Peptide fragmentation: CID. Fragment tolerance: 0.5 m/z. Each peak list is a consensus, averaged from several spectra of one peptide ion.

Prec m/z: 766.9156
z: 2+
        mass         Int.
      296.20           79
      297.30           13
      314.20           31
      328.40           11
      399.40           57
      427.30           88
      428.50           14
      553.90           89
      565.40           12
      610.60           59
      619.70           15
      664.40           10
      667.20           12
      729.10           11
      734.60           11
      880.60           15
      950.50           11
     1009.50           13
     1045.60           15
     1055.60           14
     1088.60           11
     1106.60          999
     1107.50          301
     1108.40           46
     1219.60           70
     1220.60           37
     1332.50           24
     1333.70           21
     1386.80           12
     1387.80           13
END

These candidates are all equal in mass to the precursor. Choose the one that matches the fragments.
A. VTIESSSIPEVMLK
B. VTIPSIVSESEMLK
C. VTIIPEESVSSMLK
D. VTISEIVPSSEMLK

C. Compare the matched b and y ions: 7 for A, 6 for B, 14 for C and 6 for D.

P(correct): 0.99
Annotated peaks: 296.20 b3-H2O | 314.20 b3 | 399.40 a4 | 427.30 b4 | 553.90 y10²⁺ | 565.40 y5 | 610.60 y11²⁺ | 664.40 y6 | 950.50 b9-H2O | 1055.60 b10 | 1088.60 y10-H2O | 1106.60 y10 | 1107.50 y10 isotope | 1219.60 y11 | 1220.60 y11 isotope | 1386.80 b13 | 1387.80 b13 isotope